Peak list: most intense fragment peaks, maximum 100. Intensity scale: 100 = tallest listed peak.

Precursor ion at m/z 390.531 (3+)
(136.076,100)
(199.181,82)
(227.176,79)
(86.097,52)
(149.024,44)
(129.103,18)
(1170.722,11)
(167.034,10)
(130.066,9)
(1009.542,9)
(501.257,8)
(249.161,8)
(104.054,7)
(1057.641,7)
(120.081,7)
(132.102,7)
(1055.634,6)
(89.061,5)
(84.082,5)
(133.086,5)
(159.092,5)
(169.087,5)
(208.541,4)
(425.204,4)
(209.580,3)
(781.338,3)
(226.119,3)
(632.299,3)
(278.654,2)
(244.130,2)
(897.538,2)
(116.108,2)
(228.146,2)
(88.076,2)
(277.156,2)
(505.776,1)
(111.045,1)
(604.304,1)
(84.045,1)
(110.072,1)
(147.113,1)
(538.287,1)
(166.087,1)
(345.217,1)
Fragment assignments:
| m/z | ion |
|---|---|
| 136.076 | imm(Y) |
| 86.097 | imm(L/I) |
| 501.257 | b4 |
| 104.054 | imm(M) |
| 84.082 | imm(K-17) |
| 159.092 | imm(W) |
| 425.204 | y3 |
| 632.299 | b5 |
| 228.146 | b2 |
| 604.304 | a5 |
| 538.287 | y4 |
Interpretation: ARWSMIDKY, 0.98
PTMs: none
Elemental formula: C53H80N14O14S
Calculated mass: 1168.5699 Da
Bonds covered: 4 of 8
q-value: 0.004
Protein: Nardilysin (NRDC, O43847)
Taxon: Homo sapiens
Neutral mass: 1168.571 Da
Residues whose order the peaks leave open: A1-R2, W3-S4, D7-Y9

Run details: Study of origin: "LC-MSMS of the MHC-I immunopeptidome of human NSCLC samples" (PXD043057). In terms of species, the sample is from Homo sapiens. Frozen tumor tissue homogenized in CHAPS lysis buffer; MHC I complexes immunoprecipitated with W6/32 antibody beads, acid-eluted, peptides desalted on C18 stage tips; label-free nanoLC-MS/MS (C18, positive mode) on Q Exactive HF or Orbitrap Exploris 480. Sample conditions: material: lung tumor tissue; clinical group: non-small cell lung carcinoma; extract: MHC class I immunoprecipitation (W6/32), eluted peptides. Protease: none.